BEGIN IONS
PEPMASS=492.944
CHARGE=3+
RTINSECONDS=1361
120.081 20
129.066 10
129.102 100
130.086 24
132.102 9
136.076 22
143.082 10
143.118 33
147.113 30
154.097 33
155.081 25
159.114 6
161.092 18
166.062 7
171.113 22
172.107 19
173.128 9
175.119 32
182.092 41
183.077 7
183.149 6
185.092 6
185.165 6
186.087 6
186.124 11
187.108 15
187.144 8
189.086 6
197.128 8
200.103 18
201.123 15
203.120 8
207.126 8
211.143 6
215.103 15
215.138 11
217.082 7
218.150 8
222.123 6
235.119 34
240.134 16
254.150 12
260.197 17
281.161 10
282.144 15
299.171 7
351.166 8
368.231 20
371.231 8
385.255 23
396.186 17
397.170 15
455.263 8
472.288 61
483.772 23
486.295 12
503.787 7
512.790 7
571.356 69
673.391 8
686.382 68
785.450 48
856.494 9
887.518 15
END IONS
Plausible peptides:
1) VAANPHTINGIEIK - probable
Formula: C65H109N19O20; Theoretical neutral mass: 1475.8096 Da; Cleavages seen: 6 of 13
Peaks accounted for: y1-H2O at 129.102; y1-NH3 at 130.086; a2 at 143.118; y1 at 147.113; b2 at 171.113; y2 at 260.197; y3-H2O at 371.231; y9-H2O++ at 503.787; y9++ at 512.790; y6 at 673.391; y8 at 887.518

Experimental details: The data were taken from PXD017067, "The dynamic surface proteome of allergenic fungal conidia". Experimental condition: organism: Alternaria alternata; material: resting conidia. The proteins had been digested by trypsin. Instrument | Q Exactive.